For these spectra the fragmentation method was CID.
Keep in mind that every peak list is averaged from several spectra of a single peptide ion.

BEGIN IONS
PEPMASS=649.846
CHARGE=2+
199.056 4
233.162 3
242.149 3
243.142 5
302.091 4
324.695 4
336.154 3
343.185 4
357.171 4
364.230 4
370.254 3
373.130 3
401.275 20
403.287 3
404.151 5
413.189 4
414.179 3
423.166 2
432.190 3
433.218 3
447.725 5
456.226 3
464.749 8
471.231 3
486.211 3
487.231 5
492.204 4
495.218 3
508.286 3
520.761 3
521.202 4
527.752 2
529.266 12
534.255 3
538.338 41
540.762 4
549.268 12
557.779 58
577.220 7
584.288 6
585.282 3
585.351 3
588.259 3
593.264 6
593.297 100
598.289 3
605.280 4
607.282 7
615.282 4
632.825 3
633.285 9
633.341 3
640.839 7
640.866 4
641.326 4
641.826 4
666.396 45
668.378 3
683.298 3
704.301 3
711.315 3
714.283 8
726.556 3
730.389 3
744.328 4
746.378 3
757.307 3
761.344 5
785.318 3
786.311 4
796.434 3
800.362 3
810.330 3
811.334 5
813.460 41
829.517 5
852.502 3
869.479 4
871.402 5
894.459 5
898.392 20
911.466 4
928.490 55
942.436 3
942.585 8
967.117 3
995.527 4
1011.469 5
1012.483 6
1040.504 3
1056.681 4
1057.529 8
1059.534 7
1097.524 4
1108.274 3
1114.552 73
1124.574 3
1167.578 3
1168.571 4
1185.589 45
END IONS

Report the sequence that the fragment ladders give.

The precursor at m/z 649.846 with charge 2+ has a neutral mass of 1297.677 Da.

The y series is read from the C-terminus and starts from water plus a proton (19.018):
y? 401.275: +382.257 = a gap of unknown composition
y? 538.338: +137.063 = H
y? 666.396: +128.058 = Q
y? 813.460: +147.064 = F
y? 928.490: +115.030 = D
y? 1057.529: +129.039 = E
y? 1114.552: +57.023 = G
y? 1185.589: +71.037 = A
Taking the last y ion from MH+ leaves 113.10 = L/I

Take a proton (1.007) as the start and read the b series from the N-terminus:
b? 242.149: +241.142 = a gap consistent with L/I + Q
b? 486.211: +244.062 = a gap consistent with D + E
b? 633.285: +147.074 = F
b? 761.344: +128.059 = Q
b? 898.392: +137.048 = H
b? 1011.469: +113.077 = L/I
Interval from the last b ion to the full peptide (MH+ less H2O): 269.21 = a gap consistent with L/I + R

Result: LAGEDFQHL{269.21}, incomplete where a mass is shown. Each L may be isoleucine.

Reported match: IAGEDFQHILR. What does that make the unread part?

LR weighs 269.185, for the gap of 269.21.
Peptide mass: 1297.678 Da (calculated).

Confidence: very high, 99%
Identified fragments:
242.15  b3
302.09  GED internal
364.23  HIL internal
373.13  AGED internal
401.28  y3
413.19  FQH internal
456.23  y7-NH3 2+
464.75  y7 2+
486.21  b5
520.76  y8-NH3 2+
529.27  y8 2+
538.34  y4
549.27  y9-NH3 2+
557.78  y9 2+
584.29  y10-H2O 2+
593.30  y10 2+
605.28  a6
615.28  b6-H2O
633.29  b6
640.84  p-H2O 2+
641.33  p-NH3 2+
641.83  p-NH3 2+ isotope
666.40  y5
744.33  b7-NH3
761.34  b7
796.43  y6-NH3
813.46  y6
898.39  b8
911.47  y7-NH3
928.49  y7
1011.47  b9
1040.50  y8-NH3
1057.53  y8
1097.52  y9-NH3
1114.55  y9
1124.57  b10
1167.58  y10-H2O
1168.57  y10-NH3
1185.59  y10